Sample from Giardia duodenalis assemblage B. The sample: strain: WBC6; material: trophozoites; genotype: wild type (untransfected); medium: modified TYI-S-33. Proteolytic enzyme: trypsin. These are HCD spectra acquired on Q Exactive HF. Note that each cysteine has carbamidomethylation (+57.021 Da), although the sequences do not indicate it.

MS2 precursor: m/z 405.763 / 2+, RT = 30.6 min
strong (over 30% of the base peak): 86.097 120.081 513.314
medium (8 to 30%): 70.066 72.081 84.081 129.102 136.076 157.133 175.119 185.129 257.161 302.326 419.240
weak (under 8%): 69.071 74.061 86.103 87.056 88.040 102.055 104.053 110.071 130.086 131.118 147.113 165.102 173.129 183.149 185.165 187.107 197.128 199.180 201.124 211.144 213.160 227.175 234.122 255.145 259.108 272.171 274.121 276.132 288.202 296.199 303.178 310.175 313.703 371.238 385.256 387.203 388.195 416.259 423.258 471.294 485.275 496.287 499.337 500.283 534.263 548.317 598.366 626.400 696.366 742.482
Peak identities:
y1 +R 175.119
y2 +Q 303.178
y3 +I 416.259
y4 +P 513.314
y4 2+ 257.161
y5 +L 626.400
y5 2+ 313.703
b2 +AL 185.129
y4-NH3 496.287
a2 157.133
LP-CO internal 183.149
LL-CO internal 199.180
LP internal 211.144
LL internal 227.175
P immonium 70.066
L/I immonium 86.097
Best match: ALLPIQR, almost certain
PTMs: none
Formula: C37H67N11O9
Theoretical neutral mass: 809.5123 Da
Share of listed intensity explained: 51%
Cleavages seen: 5 of 6
Measured neutral mass: 809.511 Da
Residues whose order the peaks leave open: A1-L2